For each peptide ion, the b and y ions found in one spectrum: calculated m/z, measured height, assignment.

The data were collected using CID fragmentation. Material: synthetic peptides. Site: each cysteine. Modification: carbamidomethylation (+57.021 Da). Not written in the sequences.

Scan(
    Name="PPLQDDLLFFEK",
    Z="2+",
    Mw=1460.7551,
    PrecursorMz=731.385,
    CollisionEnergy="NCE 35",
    peak_mz=[682.858,1039.546,892.477,666.309,796.460,551.282,1315.657,570.292,911.487,1154.573,423.224,683.376,1026.514,1186.614,1267.657,1364.710,436.255,779.393,276.155,308.197,634.332,577.790,456.247,398.734,513.761],
    height=[100,82,81,65,57,48,48,45,45,40,39,39,38,31,27,22,20,20,13,7,7,5,4,3,2],
    assignment=["y11^2","b9","b8","b6","y6","b5","b11","y4","y7","y9","y3","y5","y8","b10","y10","y11","b4","b7","y2","b3","y10^2","y9^2","y7^2","y6^2","y8^2"]
)

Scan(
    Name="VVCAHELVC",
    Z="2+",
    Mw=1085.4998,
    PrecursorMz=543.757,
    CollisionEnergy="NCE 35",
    peak_mz=[908.466,179.048,809.397,888.370,278.117,444.689,520.244,199.144,728.340,359.175,454.737,405.202,430.212,494.223,567.271,657.302,391.201,696.313],
    height=[100,36,35,25,20,8,7,5,5,4,4,3,2,2,2,2,1,1],
    assignment=["b8","y1","b7","y7","y2","y7^2","y4","b2","y6","b3","b8^2","b7^2","b4","y8^2","b5","y5","y3","b6"]
)

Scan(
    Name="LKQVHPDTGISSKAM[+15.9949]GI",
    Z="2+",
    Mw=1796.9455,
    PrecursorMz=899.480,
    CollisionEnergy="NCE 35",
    peak_mz=[1192.588,606.372,818.452,980.508,805.422,1089.605,1329.647,731.904,842.938,709.355,1391.764,588.822,833.933,778.891,469.313,696.386,1176.637,622.323,879.460,1428.715,535.291,1095.535,1263.669,919.500,370.245,665.327,976.521,1462.801,336.159,407.196,703.425,714.861,822.439],
    height=[100,74,36,34,30,21,21,17,17,14,13,12,12,10,9,8,8,6,6,6,5,5,5,4,3,3,3,3,2,2,2,2,2],
    assignment=["y12","b5","b7","y10","b15^2","b10","y13","b14^2","y16^2","y7","b13","b11^2","b16^2","y15^2","b4","b13^2","b11","y6","y9","y14","y5","y11","b12","b8","b3","y13^2","b9","b14","y3","y4","b6","y14^2","y8"]
)

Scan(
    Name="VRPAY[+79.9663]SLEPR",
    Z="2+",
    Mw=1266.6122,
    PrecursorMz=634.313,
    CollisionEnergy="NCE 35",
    peak_mz=[996.455,1012.450,272.172,256.177,506.729,867.412,601.330,667.296,844.360,401.214,584.779,915.397],
    height=[100,82,60,19,5,5,2,2,2,1,1,1],
    assignment=["b8","y8","y2","b2","y8^2","b7","y5","b5","y6","y3","y9^2","y7"]
)